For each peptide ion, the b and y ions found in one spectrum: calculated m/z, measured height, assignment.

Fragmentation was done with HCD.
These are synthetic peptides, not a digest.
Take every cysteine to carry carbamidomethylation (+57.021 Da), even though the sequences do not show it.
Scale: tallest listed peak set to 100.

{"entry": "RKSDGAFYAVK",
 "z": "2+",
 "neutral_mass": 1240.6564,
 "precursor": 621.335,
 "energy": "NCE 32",
 "productMz": [147.113,246.181,317.218,381.698,463.230,480.282,487.262,498.749,548.283,615.321,627.350,755.409,762.389,925.453,957.468,996.490,1085.563,1095.558],
 "RelativeIntensity": [93,54,27,11,21,10,44,50,13,13,3,24,28,33,4,100,6,54],
 "assignment": ["y1","y2","y3","b7²⁺","b8²⁺","y4","b4","b9²⁺","b10²⁺","b6","y5","y7","b7","b8","y9","b9","y10","b10"]}

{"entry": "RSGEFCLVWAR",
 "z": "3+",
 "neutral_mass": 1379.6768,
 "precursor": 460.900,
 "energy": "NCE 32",
 "productMz": [175.119,246.156,266.156,289.140,301.162,369.155,430.204,432.235,531.304,577.273,644.388,737.304,804.419,850.388,949.456],
 "RelativeIntensity": [33,16,3,6,4,3,82,100,100,57,53,48,11,26,3],
 "assignment": ["y1","y2","y4²⁺","b5²⁺","b3","b6²⁺","b4","y3","y4","b5","y5","b6","y6","b7","b8"]}

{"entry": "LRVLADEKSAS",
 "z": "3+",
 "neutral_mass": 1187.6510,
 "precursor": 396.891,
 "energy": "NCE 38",
 "productMz": [106.050,177.087,185.134,270.192,369.261,392.214,482.345,506.793,521.257,538.291,553.382,636.284,668.409,707.321,797.452],
 "RelativeIntensity": [31,2,3,100,75,21,67,3,9,1,13,6,29,1,6],
 "assignment": ["y1","y2","b3²⁺","b2","b3","y4","b4","b9²⁺","y5","y10²⁺","b5","y6","b6","y7","b7"]}

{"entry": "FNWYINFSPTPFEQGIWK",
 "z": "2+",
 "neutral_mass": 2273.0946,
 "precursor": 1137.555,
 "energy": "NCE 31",
 "productMz": [147.113,262.119,333.192,448.198,503.298,611.261,631.356,724.345,760.399,1004.520,1105.568,1202.620,1289.652,1436.721,1550.764],
 "RelativeIntensity": [6,100,25,86,23,22,19,12,14,65,11,53,37,6,14],
 "assignment": ["y1","b2","y2","b3","y4","b4","y5","b5","y6","y8","y9","y10","y11","y12","y13"]}

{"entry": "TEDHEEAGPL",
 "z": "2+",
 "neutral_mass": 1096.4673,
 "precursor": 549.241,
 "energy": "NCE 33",
 "productMz": [229.155,231.098,286.176,371.138,406.656,435.167,483.183,483.694,612.226,741.269,812.306,867.384,869.327],
 "RelativeIntensity": [86,3,14,1,2,3,11,2,20,23,19,2,100],
 "assignment": ["y2","b2","y3","b6²⁺","b7²⁺","b8²⁺","b4","b9²⁺","b5","b6","b7","y8","b8"]}

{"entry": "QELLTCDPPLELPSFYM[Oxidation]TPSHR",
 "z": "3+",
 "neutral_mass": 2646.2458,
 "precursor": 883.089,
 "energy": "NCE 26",
 "productMz": [175.119,258.108,371.193,454.208,484.277,496.263,527.742,571.258,585.324,597.310,619.785,676.327,744.346,745.355,845.917,860.382,894.443,907.409,951.956,957.435,1031.972,1054.477,1082.495,1139.038,1141.510,1167.571,1195.580,1238.562,1296.614,1351.646,1409.698,1480.689,1690.826],
 "RelativeIntensity": [4,15,19,2,7,10,8,2,4,6,50,10,6,3,7,12,100,7,7,3,8,3,18,6,7,2,4,51,7,8,5,4,1],
 "assignment": ["y1","b2","b3","y7²⁺","b4","y4","y8²⁺","y9²⁺","b5","y5","y10²⁺","y11²⁺","y6","b6","y14²⁺","b7","y15²⁺","y7","y16²⁺","b8","y17²⁺","y8","y18²⁺","y19²⁺","y9","b10","y20²⁺","y10","b11","y11","b12","y12","y14"]}

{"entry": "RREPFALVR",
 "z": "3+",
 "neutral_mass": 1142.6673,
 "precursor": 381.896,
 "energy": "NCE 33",
 "productMz": [157.108,175.119,221.630,270.156,274.187,313.210,343.690,351.719,379.209,387.271,435.751,458.309,485.285,494.290,605.377,702.430,757.410,831.472,870.494],
 "RelativeIntensity": [29,60,46,4,27,6,8,4,50,54,56,100,15,17,25,48,4,4,4],
 "assignment": ["b2²⁺","y1","b3²⁺","b4²⁺","y2","b2","b5²⁺","y6²⁺","b6²⁺","y3","b7²⁺","y4","b8²⁺","y8²⁺","y5","y6","b6","y7","b7"]}

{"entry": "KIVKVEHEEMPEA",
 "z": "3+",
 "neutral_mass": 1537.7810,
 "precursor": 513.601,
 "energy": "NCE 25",
 "productMz": [219.098,316.150,341.255,482.285,546.806,612.326,660.853,725.374],
 "RelativeIntensity": [2,15,1,2,21,100,10,54],
 "assignment": ["y2","y3","b3","b8²⁺","b9²⁺","b10²⁺","b11²⁺","b12²⁺"]}

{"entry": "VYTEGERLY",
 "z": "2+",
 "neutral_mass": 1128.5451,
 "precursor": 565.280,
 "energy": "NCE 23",
 "productMz": [182.081,263.139,295.165,364.187,418.201,434.214,451.266,474.743,493.229,515.746,580.309,637.330,766.373,835.394,867.421,948.479,1030.484],
 "RelativeIntensity": [9,46,3,11,2,18,4,3,3,11,4,28,22,3,100,5,10],
 "assignment": ["y1","b2","y2","b3","b7²⁺","y7²⁺","y3","b8²⁺","b4","y8²⁺","y4","y5","y6","b7","y7","b8","y8"]}

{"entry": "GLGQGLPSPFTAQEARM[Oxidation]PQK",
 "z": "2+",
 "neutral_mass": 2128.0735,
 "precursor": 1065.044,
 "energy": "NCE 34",
 "productMz": [147.113,171.113,228.134,275.171,356.193,372.224,413.214,519.260,526.298,588.296,661.830,675.361,710.356,746.398,753.872,802.398,858.941,875.440,954.504,979.991,1003.499,1074.536,1175.584,1322.652,1419.705,1506.737,1603.790,1610.828],
 "RelativeIntensity": [7,56,44,7,30,56,33,7,30,7,7,15,74,26,15,85,7,19,4,4,26,26,22,7,41,15,100,7],
 "assignment": ["y1","b2","b3","y2","b4","y3","b5","y4","b6","y10²⁺","y11²⁺","y5","y12²⁺","y6","y13²⁺","y14²⁺","y15²⁺","y7","b10","y18²⁺","y8","y9","y10","y11","y12","y13","y14","b16"]}

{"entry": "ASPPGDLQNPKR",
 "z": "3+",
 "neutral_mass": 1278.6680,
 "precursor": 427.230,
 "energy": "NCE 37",
 "productMz": [159.076,175.119,200.637,303.214,321.688,378.230,400.267,435.743,464.254,512.780,514.310,561.307,642.368,755.452,870.479,927.501,1024.553],
 "RelativeIntensity": [15,52,15,9,3,13,75,9,35,100,66,9,52,42,27,83,23],
 "assignment": ["b2","y1","y3²⁺","y2","y5²⁺","y6²⁺","y3","y7²⁺","y8²⁺","y9²⁺","y4","y10²⁺","y5","y6","y7","y8","y9"]}